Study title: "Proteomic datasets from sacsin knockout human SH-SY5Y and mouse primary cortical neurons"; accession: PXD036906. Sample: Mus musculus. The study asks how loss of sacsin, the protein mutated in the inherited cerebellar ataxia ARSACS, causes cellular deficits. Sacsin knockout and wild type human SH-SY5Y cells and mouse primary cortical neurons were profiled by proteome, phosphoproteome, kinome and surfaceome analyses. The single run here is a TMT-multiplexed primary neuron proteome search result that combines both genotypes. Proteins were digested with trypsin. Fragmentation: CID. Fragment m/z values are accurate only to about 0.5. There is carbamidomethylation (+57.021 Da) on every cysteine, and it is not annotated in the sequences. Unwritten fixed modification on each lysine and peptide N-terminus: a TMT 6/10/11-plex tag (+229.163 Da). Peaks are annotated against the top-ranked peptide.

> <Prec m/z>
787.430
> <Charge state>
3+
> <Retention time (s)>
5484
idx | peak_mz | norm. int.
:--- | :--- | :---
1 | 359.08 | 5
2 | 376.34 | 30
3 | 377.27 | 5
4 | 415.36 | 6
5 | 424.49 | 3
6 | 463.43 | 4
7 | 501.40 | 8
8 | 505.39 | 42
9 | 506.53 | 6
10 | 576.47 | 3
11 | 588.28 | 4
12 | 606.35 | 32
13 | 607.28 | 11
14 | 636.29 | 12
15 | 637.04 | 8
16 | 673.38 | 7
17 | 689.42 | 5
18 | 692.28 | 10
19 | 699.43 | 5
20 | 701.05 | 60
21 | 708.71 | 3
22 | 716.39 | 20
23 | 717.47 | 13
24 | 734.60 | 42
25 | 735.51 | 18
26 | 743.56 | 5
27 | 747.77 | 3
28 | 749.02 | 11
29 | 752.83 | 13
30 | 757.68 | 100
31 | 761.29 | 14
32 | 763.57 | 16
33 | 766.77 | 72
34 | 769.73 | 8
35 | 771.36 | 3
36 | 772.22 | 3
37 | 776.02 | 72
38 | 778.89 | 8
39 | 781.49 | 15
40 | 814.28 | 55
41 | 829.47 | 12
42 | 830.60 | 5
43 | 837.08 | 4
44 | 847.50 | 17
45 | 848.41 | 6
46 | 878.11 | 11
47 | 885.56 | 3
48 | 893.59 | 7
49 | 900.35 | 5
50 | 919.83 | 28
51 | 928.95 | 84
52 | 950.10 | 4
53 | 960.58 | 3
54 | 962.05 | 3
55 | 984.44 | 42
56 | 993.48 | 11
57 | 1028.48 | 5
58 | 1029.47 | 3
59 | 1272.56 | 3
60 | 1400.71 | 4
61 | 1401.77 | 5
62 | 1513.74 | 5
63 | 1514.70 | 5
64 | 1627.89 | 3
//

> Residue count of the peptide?
It has 17 residues.

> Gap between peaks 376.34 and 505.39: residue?
Observed difference: 129.05. Matching residue: glutamate (E). Residue mass: 129.04.

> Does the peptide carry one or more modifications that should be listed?
No modification to report.

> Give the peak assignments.
376.34 [y1 +K] | 505.39 [y2 +E] | 606.35 [y3 +T] | 734.60 [y4 +Q] | 847.50 [y5 +L] | 424.49 [y5 2+] | 960.58 [y6 +I] | 501.40 [b3 +TAV] | 673.38 [b5 +GD] | 1028.48 [b8 +LNQ] | 636.29 [b10 2+ +NE] | 1400.71 [b11 +E] | 701.05 [b11 2+] | 1513.74 [b12 +I] | 757.68 [b12 2+] | 814.28 [b13 2+ +L] | 878.11 [b14 2+ +Q] | 928.95 [b15 2+ +T] | 993.48 [b16 2+ +E] | 716.39 [y4-H2O] | 829.47 [y5-H2O] | 778.89 [y11-H2O 2+] | 919.83 [b15-H2O 2+] | 984.44 [b16-H2O 2+] | 781.49 [prec-H2O 3+] | 377.27 [y1 isotope] | 506.53 [y2 isotope] | 607.28 [y3 isotope] | 735.51 [y4 isotope] | 848.41 [y5 isotope] | 1029.47 [b8 isotope] | 1514.70 [b12 isotope]

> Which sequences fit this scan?
#1 TAVGDLNQNEEILQTEK	confident

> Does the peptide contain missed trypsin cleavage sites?
There are none.

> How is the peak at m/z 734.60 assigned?
That's y4 at m/z 734.60, in other words the last 4 residues (QTEK), charge 1+.

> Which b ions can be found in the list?
b3, b5, b8, b10, b11, b12, b13, b14, b15 and b16.

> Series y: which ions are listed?
y1, y2, y3, y4, y5 and y6.